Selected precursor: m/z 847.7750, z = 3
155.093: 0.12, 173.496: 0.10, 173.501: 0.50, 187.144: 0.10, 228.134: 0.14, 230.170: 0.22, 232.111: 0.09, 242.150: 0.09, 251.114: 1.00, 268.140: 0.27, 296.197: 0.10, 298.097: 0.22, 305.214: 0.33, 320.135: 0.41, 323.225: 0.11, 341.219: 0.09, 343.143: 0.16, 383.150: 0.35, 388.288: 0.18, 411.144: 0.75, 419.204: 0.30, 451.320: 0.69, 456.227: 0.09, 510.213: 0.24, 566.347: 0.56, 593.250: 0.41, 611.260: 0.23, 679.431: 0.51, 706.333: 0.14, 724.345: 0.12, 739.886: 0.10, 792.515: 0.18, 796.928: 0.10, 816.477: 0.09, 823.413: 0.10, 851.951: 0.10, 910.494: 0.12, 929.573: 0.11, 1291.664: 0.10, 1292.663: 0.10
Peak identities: 251.114 is b2, 411.144 is b3, 451.320 is y1, 566.347 is y2, 679.431 is y3, 593.250 is b5-H2O, 383.150 is a3, 305.214 is whole tag, 510.213 is b4, 611.260 is b5, 298.097 is internal HC(+57.02), 792.515 is y4, 706.333 is b6-H2O, 228.134 is internal VQ, 724.345 is b6, 929.573 is y5, 1292.663 is y8 M+1, 1291.664 is y8, 823.413 is b7, 242.150 is internal QL, 341.219 is internal LVQ
Top candidate: (+42.01)-AHC(+57.02)VTLVQLSVSC(+57.02)DHLIDK(+304.21) - near certain
Chemical formula: C103[13C]7H182N28[15N]2O34S2
Theoretical neutral mass: 2540.3052 Da
Intensity explained: 67%
Bonds covered: 12 of 18
Taxon: Rattus norvegicus
Order taken from the database: A1-H2, Q8-V11, S12-D14

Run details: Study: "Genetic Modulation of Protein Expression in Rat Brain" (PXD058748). The sample was taken from Rattus norvegicus. The sample: material: whole brain. Proteins were subjected to digestion with trypsin. Run on Orbitrap Fusion, fragmented with HCD.